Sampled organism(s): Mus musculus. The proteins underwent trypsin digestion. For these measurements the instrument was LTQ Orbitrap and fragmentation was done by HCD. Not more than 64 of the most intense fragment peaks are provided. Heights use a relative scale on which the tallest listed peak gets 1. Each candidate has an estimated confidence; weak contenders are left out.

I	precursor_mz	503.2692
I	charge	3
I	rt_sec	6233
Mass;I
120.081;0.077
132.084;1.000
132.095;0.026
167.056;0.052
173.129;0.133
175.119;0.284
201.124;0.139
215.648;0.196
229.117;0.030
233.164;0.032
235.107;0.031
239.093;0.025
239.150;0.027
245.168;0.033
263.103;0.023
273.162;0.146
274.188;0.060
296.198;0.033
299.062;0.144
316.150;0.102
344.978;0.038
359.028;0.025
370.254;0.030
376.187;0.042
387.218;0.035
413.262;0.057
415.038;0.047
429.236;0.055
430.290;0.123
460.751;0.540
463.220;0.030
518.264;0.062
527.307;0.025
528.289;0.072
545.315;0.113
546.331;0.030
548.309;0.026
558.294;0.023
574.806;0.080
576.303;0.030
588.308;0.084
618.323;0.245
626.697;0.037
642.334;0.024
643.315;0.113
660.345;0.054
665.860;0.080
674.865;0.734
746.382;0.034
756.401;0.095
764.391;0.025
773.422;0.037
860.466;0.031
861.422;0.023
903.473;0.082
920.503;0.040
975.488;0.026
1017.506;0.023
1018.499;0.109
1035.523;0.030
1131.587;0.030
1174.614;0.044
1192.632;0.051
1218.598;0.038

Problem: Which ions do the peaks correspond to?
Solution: y1+ +R = 175.119, y3+ +VR = 430.290, y3++ = 215.648, y4+ +D = 545.315, y5+ +D = 660.345, y6+ +L = 773.422, y6++ = 387.218, y7+ +F = 920.503, y7++ = 460.751, y8+ +D = 1035.523, y8++ = 518.264, y9++ +L = 574.806, y10++ +S = 618.323, y11++ +L = 674.865, b2+ +[Dimethyl]-ML = 273.162, b5+ +SLD = 588.308, y3-NH3+ = 413.262, y4-H2O+ = 527.307, y4-NH3+ = 528.289, y5-H2O+ = 642.334, y5-NH3+ = 643.315, y6-NH3+ = 756.401, y7-NH3+ = 903.473, y8-H2O+ = 1017.506, y8-NH3+ = 1018.499, y9-NH3+ = 1131.587, y11-H2O++ = 665.860, a1+ = 132.084, a2+ = 245.168, LS-CO internal = 173.129, LS internal = 201.124, LD internal = 229.117, DF-CO internal = 235.107, DF internal = 263.103, SLD internal = 316.150, LDF internal = 376.187, LSLD internal = 429.236, SLDF internal = 463.220, F immonium = 120.081

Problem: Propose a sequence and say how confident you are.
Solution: [Dimethyl]-MLSLDFLDDVRR (fairly confident)

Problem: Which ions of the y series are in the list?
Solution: y1, y3, y4, y5, y6, y7, y8, y9, y10 and y11.